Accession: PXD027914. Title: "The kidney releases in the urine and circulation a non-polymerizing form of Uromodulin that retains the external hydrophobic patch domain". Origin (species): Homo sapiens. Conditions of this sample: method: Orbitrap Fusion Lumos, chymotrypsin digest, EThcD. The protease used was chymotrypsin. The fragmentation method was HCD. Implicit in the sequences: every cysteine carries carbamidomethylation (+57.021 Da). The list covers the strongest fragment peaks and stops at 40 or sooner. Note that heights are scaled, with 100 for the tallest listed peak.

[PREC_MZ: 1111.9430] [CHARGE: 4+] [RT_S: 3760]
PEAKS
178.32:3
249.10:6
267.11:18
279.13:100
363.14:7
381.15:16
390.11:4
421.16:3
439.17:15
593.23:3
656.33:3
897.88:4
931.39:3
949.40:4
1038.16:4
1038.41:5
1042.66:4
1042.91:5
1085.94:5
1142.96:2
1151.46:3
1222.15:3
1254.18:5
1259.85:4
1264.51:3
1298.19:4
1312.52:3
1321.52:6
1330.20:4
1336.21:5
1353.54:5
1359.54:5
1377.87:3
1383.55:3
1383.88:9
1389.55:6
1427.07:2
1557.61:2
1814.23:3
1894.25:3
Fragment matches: 249.10 is b_2-H2O, 267.11 is b_2, 279.13 is y_2, 363.14 is b_3-H2O, 381.15 is b_3, 390.11 is CDN internal, 421.16 is y_3-H2O, 439.17 is y_3, 593.23 is b_5, 897.88 is b_16 2+, 931.39 is b_8-H2O, 949.40 is b_8, 1085.94 is b_19 2+, 1142.96 is b_20 2+, 1151.46 is b_10, 1222.15 is b_32 3+, 1259.85 is b_33 3+, 1298.19 is b_34 3+, 1312.52 is b_23-H2O 2+, 1321.52 is b_23 2+, 1336.21 is b_35 3+, 1389.55 is b_36 3+, 1427.07 is b_25-NH3 2+, 1557.61 is b_27 2+
Best candidate: EHNPDQLDSDSDRIGDTCDNNQDIDEDGHQNNLDNCPY
Assignment confidence: good
Modified residues: only the fixed ones; Elemental formula: C174H258N56O78S2; Theoretical neutral mass: 4443.7385 Da; Share of listed intensity explained: 77%; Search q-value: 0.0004; From protein: Thrombospondin-1 (THBS1, P07996); Protein positions: 839-876; Organism: Homo sapiens; Observed mass: 4443.743 Da; Residues whose order the peaks leave open: E1-H2, P4-D5, Q6-D8, S9-D10, S11-D16, T17-D19, N21-D23, I24-D27, G28-N32, P37-Y38